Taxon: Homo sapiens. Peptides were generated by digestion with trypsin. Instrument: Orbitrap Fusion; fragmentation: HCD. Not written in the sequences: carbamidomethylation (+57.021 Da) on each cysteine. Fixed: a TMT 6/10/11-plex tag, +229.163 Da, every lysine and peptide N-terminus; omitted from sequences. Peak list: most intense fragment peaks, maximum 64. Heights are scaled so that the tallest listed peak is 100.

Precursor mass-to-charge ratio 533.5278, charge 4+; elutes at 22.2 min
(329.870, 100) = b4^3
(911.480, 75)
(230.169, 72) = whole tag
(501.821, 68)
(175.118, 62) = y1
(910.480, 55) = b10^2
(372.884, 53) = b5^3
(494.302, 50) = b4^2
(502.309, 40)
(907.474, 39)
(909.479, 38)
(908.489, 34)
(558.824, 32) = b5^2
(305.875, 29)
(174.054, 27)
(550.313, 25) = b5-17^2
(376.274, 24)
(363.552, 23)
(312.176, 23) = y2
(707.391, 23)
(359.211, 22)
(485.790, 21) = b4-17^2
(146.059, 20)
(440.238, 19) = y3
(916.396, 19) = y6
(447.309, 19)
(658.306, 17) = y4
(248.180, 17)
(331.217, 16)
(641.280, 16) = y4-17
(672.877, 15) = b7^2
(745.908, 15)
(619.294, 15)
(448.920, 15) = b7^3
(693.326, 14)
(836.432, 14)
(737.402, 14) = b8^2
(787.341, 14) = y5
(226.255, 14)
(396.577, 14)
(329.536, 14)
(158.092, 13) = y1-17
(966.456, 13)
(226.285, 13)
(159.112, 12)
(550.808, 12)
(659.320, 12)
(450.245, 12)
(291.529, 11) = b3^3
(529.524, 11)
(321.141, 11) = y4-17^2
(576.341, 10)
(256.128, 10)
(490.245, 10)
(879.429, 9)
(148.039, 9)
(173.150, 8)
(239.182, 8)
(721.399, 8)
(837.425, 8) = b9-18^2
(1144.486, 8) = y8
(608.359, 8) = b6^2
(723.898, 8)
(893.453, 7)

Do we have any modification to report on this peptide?
Yes, this peptide carries dioxidation on W9.

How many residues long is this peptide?
The peptide has 12 residues.

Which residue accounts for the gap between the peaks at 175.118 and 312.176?
The peaks are 137.058 apart, matching histidine (H) with residue mass 137.059.

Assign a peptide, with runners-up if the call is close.
#1 RKEDEVEEW(+31.99)QHR (90%)

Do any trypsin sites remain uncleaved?
The number of missed sites is 2: after R1 and K2.

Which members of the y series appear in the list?
y1, y2, y3, y4, y5, y6 and y8.

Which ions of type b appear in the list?
b3, b4, b5, b6, b7, b8 and b10.

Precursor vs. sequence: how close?
The m/z should be 533.5288 in theory, so the error is -1.8 ppm.